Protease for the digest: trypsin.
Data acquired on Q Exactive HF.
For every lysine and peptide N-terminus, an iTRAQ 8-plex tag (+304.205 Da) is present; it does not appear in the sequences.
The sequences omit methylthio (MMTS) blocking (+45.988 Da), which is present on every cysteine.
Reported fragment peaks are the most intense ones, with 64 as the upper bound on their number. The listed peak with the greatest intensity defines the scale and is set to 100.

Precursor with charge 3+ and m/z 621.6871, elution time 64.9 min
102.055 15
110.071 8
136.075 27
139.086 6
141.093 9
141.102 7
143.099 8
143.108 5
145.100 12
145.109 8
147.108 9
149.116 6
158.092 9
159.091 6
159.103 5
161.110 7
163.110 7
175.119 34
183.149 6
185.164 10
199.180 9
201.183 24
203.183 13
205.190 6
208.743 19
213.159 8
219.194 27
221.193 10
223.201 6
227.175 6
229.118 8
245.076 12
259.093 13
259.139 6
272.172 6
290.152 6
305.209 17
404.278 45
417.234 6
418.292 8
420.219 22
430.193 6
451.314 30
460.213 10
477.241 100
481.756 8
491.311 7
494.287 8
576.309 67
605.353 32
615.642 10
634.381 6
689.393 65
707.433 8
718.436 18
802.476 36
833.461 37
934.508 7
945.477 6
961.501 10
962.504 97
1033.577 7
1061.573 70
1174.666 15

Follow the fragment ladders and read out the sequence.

Since the precursor at m/z 621.6871 has charge 3+, its neutral mass is 1862.039 Da.

Reading from the C-terminal end, the y series starts at water plus a proton (19.018):
y1 175.119: +156.101 = R
y ion 420.219: +245.100 = a gap that may be M + N (this step gives no order)
y ion 477.241: +57.022 = G
y ion 576.309: +99.068 = V
y ion 689.393: +113.084 = L/I
y ion 802.476: +113.083 = L/I
Last y ion to MH+: 1060.57 = an unresolved gap

b series, reading in from the N-terminus, initial value a proton (1.007):
b1 404.278: +403.271 = V with the terminal +304.21
b2 491.311: +87.033 = S
b3 605.353: +114.042 = N
b4 718.436: +113.083 = L/I
b5 833.461: +115.025 = D
b6 962.504: +129.043 = E
b7 1061.573: +99.069 = V
b8 1174.666: +113.093 = L/I

These singly charged ions give only part of the sequence: VSNLDEVLLVG<245.100>R. Any L could be I.

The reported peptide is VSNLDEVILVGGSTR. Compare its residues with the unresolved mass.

The gap of 245.100 is GST, calculated 245.101.
Peptide mass: 1862.042 Da (calculated).

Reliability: 0.99
Annotation:
102.055 E immonium
158.092 y1-17
175.119 y1
185.164 VI-28 internal
199.180 IL-28 internal
213.159 VI internal
227.175 IL internal
229.118 LD internal
245.076 DE internal
259.139 y2-17
305.209 intact tag
404.278 b1
420.219 y4
430.193 SNLD internal
460.213 y5-17
477.241 y5
491.311 b2
576.309 y6
605.353 b3
689.393 y7
718.436 b4
802.476 y8
833.461 b5
934.508 a6
945.477 b6-17
962.504 b6
1033.577 a7
1061.573 b7
1174.666 b8